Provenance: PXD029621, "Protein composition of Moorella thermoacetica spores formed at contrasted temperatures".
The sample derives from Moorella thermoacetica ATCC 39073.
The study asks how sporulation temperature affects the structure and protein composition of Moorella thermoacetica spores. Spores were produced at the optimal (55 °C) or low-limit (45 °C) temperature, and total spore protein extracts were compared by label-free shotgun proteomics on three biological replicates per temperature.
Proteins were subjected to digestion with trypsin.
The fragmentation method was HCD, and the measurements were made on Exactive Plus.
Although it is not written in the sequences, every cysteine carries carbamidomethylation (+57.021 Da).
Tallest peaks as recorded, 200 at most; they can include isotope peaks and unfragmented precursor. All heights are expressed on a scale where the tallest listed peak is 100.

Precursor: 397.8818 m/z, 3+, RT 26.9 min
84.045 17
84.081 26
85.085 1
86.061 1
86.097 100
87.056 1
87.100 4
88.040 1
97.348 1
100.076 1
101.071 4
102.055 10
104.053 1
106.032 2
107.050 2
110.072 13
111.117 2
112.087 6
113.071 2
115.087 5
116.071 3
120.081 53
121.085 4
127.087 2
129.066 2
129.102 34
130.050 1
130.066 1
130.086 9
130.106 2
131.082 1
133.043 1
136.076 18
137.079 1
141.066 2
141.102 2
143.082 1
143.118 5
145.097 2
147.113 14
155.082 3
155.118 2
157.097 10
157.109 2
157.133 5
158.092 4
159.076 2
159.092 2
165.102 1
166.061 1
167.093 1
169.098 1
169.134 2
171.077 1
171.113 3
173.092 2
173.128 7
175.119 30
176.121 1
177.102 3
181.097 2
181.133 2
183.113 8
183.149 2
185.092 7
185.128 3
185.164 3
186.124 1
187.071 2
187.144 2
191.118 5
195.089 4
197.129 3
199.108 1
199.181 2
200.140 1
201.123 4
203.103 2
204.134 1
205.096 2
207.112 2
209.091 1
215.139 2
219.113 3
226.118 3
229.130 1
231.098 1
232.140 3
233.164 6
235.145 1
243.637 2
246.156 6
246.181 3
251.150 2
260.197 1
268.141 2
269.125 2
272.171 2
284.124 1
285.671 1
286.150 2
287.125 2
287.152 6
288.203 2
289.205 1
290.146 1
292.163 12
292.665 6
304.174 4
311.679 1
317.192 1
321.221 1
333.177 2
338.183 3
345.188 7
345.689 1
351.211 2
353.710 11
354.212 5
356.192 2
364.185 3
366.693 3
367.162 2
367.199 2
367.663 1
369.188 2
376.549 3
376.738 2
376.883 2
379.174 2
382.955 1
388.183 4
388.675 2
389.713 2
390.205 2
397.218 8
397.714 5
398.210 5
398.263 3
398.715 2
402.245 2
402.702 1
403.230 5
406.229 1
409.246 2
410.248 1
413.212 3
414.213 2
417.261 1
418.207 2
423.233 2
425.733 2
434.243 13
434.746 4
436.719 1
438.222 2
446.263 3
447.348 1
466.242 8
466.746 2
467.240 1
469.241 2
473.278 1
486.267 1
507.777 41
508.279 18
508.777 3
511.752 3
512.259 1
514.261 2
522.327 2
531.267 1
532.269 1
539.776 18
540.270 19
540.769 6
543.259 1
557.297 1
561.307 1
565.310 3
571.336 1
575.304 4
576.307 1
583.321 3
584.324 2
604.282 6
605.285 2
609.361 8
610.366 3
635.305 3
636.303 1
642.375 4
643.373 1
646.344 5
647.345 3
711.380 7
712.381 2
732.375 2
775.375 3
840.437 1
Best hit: LFRPGAM[+15.9949]VER, 99%
Modifications: oxidation on M7
Calculated mass: 1190.6230 Da
Intensity explained: 42%
Bonds covered: 7 of 9
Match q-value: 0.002
Stretches of unproven order: P4-G5, V8-E9
What each peak is: 84.045 [immonium E-H2O] | 86.097 [immonium L/I] | 87.100 [immonium L/I 13C] | 102.055 [immonium E] | 104.053 [immonium M] | 112.087 [immonium R-NH3] | 120.081 [immonium F] | 121.085 [immonium F 13C] | 157.109 [y1-H2O] | 158.092 [y1-NH3] | 175.119 [y1] | 176.121 [y1 13C] | 226.118 [int(PGA)] | 233.164 [a2] | 286.150 [y2-H2O] | 376.549 [prec-CH4SO+++] | 376.883 [prec-CH4SO+++ 13C] | 403.230 [y3] | 417.261 [b3] | 434.243 [y8-CH4SO++] | 434.746 [y8-CH4SO++ 13C] | 466.242 [y8++] | 466.746 [y8++ 13C] | 486.267 [y4-CH4SO] | 507.777 [y9-CH4SO++] | 508.279 [y9-CH4SO++ 13C] | 508.777 [y9-CH4SO++ 13C2] | 531.267 [y9-NH3++] | 539.776 [y9++] | 571.336 [b5] | 604.282 [y5-NH3] | 605.285 [y5-NH3 13C] | 642.375 [b6] | 643.373 [b6 13C] | 711.380 [y7-CH4SO] | 712.381 [y7-CH4SO 13C] | 775.375 [y7]